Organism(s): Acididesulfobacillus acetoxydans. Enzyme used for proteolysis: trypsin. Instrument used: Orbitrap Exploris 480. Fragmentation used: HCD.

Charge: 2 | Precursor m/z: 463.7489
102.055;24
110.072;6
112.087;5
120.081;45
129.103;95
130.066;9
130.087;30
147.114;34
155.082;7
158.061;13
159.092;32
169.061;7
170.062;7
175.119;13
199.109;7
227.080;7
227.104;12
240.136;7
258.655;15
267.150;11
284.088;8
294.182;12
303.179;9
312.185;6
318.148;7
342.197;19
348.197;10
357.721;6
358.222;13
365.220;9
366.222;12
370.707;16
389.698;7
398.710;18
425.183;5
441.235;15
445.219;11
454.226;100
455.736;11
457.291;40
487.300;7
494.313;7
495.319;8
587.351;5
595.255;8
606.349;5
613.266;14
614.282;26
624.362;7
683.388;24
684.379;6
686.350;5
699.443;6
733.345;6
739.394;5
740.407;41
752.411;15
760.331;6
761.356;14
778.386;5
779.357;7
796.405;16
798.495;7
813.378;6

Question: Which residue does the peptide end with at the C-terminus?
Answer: Arginine, i.e. R.

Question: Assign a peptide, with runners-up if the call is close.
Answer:
- WGPEPGKR, probability 95%

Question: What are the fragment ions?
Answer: E immonium at 102.055; R-NH3 immonium at 112.087; W immonium at 159.092; y1 at 175.119; y6++ at 342.197; y7++ at 370.707; y4 at 457.291; y6 at 683.388; y7 at 740.407

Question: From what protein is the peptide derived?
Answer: Predicted metal-binding protein (DUF2103) (DEACI_1822, A0A8S0W7V3), residues 90 to 97.

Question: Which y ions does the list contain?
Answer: y1, y4, y6 and y7.

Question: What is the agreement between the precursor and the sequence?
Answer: That is an error of +6.7 ppm, since the calculated m/z is 463.7458.